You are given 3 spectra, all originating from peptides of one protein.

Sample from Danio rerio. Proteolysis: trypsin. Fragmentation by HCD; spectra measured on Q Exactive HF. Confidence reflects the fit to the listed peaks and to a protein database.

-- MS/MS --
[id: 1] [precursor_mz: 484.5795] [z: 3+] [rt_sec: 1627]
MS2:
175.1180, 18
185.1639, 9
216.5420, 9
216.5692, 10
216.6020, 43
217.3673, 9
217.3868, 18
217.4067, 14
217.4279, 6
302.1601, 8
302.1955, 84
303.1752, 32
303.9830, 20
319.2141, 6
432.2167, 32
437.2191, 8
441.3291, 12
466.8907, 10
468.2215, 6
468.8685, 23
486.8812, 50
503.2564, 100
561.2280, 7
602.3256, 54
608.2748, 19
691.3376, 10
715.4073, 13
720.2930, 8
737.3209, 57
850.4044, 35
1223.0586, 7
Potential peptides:
- VHAENGELVAEGAR (confidence 99%)
Peak identities:
- y1, 175.1180
- y3, 303.1752
- y4, 432.2167
- b4, 437.2191
- y5, 503.2564
- y6, 602.3256
- b6, 608.2748
- y7, 715.4073
- b7-NH3, 720.2930
- b7, 737.3209
- b8, 850.4044

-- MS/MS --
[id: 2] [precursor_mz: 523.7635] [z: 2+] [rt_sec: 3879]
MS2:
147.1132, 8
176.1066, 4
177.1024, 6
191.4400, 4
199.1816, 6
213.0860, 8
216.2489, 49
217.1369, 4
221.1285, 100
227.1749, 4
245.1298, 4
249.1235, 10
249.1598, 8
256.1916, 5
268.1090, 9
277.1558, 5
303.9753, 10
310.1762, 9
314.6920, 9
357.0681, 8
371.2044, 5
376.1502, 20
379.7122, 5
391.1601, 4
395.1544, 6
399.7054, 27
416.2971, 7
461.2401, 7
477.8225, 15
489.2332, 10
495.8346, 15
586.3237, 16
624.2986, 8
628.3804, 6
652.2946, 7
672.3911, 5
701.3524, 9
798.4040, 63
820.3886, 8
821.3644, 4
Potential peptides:
- TFPDYLYK (confidence 99%)
Peak identities:
- y1, 147.1132
- internal-PD, 213.0860
- a2, 221.1285
- internal-FP, 245.1298
- b2, 249.1235
- internal-YL-CO, 249.1598
- internal-YL, 277.1558
- y2, 310.1762
- internal-PDY, 376.1502
- y6^2, 399.7054
- internal-PDYL, 489.2332
- y4, 586.3237
- internal-PDYLY, 652.2946
- y5, 701.3524
- y6, 798.4040

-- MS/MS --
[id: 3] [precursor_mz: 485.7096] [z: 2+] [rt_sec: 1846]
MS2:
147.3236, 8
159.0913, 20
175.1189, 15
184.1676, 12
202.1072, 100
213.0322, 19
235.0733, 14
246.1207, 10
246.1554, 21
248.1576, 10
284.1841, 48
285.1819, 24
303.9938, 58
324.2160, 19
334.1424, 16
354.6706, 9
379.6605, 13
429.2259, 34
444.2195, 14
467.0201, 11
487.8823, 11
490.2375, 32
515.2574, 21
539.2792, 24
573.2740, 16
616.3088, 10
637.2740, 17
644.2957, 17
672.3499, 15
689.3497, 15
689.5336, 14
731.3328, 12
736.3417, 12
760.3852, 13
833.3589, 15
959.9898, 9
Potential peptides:
- M(+15.99)SVM(+15.99)WER (confidence 99%)
Peak identities:
- immonium W, 159.0913
- y1, 175.1189
- b2, 235.0733
- b3, 334.1424
- y3, 490.2375
- y4-CH4SO, 573.2740
- y4, 637.2740
- y5, 736.3417

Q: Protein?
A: Collapsin response mediator protein 5.1 (dpysl5a, Q52PJ7).

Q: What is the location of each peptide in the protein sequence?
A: VHAENGELVAEGAR (190-203), MSVMWER (355-361), TFPDYLYK (466-473).

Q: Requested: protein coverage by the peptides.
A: 29 of its 564 residues (5%).